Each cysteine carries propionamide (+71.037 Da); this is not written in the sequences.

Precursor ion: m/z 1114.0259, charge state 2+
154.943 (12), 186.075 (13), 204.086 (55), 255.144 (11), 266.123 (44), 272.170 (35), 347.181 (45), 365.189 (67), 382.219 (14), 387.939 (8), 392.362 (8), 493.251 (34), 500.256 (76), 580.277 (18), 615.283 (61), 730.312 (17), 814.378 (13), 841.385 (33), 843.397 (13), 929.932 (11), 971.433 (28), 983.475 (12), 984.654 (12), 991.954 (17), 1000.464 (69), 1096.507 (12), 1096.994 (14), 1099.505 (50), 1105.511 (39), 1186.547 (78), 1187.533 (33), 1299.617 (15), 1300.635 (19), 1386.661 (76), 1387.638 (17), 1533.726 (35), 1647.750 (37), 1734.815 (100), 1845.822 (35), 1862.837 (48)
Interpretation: NLHQSNFSLSGAQIDDNNPR 0.99
Modified residues: none | Formula: C92H143N31O34 | Monoisotopic mass: 2226.0414 Da | Precursor mass error: -1.9 ppm | Share of listed intensity explained: 79% | Cleavages seen: 14 of 19 | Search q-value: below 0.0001 | Protein: Dihydropyrimidinase-related protein 1 (CRMP1, Q14194) | Position in protein: 533-552 | Organism: Homo sapiens | Measured neutral mass: 2226.037 Da
Identified fragments: 1734.82 is y16 | 1186.55 is y11 | 1386.66 is y13 | 500.26 is y4 | 1000.46 is y18 2+ | 365.19 is b3 | 615.28 is y5 | 1099.51 is y10 | 1862.84 is y17 | 347.18 is b3-H2O | 266.12 is HQ internal | 1105.51 is prec-NH3 2+ | 1647.75 is y15 | 1845.82 is y17-NH3 | 272.17 is y2 | 1533.73 is y14 | 493.25 is b4 | 841.39 is b7 | 580.28 is b5 | 730.31 is y6 | 991.95 is y18-NH3 2+ | 1299.62 is y12 | 843.40 is y7 | 255.14 is y2-NH3

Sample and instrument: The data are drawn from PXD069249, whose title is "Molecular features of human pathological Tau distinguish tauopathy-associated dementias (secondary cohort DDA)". organism=Homo sapiens. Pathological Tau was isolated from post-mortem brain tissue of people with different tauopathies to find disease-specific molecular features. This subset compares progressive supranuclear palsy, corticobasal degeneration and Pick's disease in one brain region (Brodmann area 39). Sample details: material: brain tissue, Brodmann area 39; extract: sarkosyl-insoluble fraction; clinical group: corticobasal degeneration. Protein cleavage by trypsin. Precursors were fragmented using HCD; instrument: Q Exactive HF.